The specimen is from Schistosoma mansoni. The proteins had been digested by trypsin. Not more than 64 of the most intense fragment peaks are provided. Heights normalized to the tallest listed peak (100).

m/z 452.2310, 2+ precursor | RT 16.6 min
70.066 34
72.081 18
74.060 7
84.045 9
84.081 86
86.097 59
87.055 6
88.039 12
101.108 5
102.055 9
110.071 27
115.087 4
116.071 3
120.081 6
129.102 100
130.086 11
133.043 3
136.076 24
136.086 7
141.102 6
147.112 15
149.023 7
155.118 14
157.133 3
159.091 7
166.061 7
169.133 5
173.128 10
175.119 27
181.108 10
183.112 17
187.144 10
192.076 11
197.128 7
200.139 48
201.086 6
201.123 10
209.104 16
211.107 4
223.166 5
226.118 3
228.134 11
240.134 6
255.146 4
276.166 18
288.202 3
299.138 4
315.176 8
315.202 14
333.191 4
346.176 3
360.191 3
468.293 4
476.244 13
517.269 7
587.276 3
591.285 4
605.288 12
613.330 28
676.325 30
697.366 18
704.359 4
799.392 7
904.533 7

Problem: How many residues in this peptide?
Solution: Residue count: 8.

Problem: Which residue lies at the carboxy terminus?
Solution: Arginine, written R.

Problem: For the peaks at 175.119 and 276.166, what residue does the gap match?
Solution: Observed difference: 101.047. Matching residue: threonine (T). Residue mass: 101.048.

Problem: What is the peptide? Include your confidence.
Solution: NLAEAETR, probability 99%

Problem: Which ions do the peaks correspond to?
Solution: 74.060 immonium T; 84.045 immonium E-H2O; 86.097 immonium L/I; 87.055 a1; 102.055 immonium E; 175.119 y1; 200.139 a2; 211.107 b2-NH3; 228.134 b2; 276.166 y2; 476.244 y4; 587.276 y5-H2O; 605.288 y5; 676.325 y6